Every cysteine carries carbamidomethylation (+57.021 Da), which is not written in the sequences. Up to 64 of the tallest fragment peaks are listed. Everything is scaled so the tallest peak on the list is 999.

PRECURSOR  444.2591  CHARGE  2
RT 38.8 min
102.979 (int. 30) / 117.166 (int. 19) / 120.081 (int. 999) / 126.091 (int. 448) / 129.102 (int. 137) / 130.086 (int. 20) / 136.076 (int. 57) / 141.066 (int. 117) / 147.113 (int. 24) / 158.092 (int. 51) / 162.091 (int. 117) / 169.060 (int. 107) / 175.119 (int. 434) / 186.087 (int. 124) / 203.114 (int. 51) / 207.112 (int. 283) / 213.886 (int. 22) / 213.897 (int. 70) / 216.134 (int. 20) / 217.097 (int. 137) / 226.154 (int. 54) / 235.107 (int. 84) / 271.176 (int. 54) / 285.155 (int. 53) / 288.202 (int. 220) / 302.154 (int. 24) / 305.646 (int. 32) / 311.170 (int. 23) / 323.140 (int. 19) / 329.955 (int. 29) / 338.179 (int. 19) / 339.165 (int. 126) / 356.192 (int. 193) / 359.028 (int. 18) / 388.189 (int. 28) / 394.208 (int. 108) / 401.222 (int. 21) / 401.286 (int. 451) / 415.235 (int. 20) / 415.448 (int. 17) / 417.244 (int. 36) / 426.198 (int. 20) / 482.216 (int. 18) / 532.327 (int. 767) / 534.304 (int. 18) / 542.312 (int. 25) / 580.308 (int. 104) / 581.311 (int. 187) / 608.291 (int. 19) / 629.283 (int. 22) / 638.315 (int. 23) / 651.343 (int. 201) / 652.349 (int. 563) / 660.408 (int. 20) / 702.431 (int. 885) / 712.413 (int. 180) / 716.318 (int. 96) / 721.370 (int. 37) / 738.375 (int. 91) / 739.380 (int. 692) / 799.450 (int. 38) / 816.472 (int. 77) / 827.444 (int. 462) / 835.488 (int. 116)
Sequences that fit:
#1 ANK[Acetyl]MIIR - 0.99
Formula: C38H70N12O10S
Calculated monoisotopic mass: 886.5059 Da
Mass error: -2.5 ppm
Explained intensity: 42%
Organism: Mus musculus
Observed mass: 886.504 Da
Fragment annotation: 126.091: immonium K(ac)-NH3, 158.092: a2, 169.060: b2-NH3, 175.119: y1, 186.087: b2, 271.176: y2-NH3, 288.202: y2, 338.179: b3-H2O, 339.165: b3-NH3, 356.192: b3, 401.286: y3, 415.235: int(K[Acetyl]MI), 532.327: y4, 702.431: y5, 799.450: y6-NH3, 816.472: y6
Probable second peptide in the scan: FSAYLER, charge 2, m/z 443.23; its peaks: 235.107: b2, 417.244: y3, 580.308: y4, 651.343: y5, 738.375: y6

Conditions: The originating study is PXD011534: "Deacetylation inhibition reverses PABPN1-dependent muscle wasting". The sample derives from Mus musculus. The study asks how reduced PABPN1 levels cause muscle wasting by comparing proteome and acetylome of mouse muscles expressing shRNA against PABPN1 with control muscles. Acetylated peptides were enriched with anti-acetyl-lysine beads and analysed alongside total proteomes. Sample conditions: genotype: PABPN1 knockdown (shRNA); extract: acetyl-lysine peptide enrichment. enzyme=trypsin. Instrument: Q Exactive.